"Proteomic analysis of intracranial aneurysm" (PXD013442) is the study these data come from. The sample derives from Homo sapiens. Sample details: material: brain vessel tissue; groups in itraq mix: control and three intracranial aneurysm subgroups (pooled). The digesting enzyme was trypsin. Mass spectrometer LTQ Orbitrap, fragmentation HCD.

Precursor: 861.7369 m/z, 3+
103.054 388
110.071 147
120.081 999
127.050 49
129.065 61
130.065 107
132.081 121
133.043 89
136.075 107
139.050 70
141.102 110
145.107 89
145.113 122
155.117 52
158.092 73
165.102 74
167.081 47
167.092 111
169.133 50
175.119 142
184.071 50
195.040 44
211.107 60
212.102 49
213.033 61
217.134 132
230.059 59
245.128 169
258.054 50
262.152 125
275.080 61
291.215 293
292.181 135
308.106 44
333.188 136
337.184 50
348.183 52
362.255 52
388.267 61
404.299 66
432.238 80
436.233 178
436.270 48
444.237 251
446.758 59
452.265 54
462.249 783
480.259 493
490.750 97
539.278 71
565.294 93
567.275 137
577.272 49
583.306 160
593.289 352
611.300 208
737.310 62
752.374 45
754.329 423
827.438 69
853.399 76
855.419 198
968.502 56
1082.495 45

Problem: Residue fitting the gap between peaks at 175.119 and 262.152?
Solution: The observed gap, 87.033, agrees with the residue mass of serine (S), 87.032.

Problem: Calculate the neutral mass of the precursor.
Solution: That works out to 2582.189 Da: (m/z − 1.00728) × 3.

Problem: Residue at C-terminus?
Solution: Arginine [R].

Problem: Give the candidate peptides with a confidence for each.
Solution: [+144.1021]-FSTMPFLFC[+57.0215]NINNVC[+57.0215]NFASR (high)

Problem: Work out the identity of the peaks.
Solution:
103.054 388 none
110.071 147 none
120.081 999 immonium F
127.050 49 none
129.065 61 none
130.065 107 none
132.081 121 none
133.043 89 immonium C(cam)
136.075 107 none
139.050 70 none
141.102 110 none
145.107 89 none
145.113 122 none
155.117 52 none
158.092 73 y1-NH3
165.102 74 none
167.081 47 none
167.092 111 none
169.133 50 none
175.119 142 y1
184.071 50 none
195.040 44 none
211.107 60 none
212.102 49 none
213.033 61 none
217.134 132 internal PF-CO
230.059 59 none
245.128 169 internal PF
258.054 50 none
262.152 125 y2
275.080 61 internal C[+57.0215]N
291.215 293 none
292.181 135 b1
308.106 44 internal FC[+57.0215]
333.188 136 y3
337.184 50 none
348.183 52 none
362.255 52 none
388.267 61 none
404.299 66 none
432.238 80 none
436.233 178 none
436.270 48 none
444.237 251 none
446.758 59 none
452.265 54 a3
462.249 783 b3-H2O
480.259 493 b3
490.750 97 none
539.278 71 none
565.294 93 none
567.275 137 none
577.272 49 y5-NH3
583.306 160 a4
593.289 352 b4-H2O
611.300 208 b4
737.310 62 y6-NH3
752.374 45 none
754.329 423 y6
827.438 69 none
853.399 76 y7
855.419 198 b6
968.502 56 b7
1082.495 45 none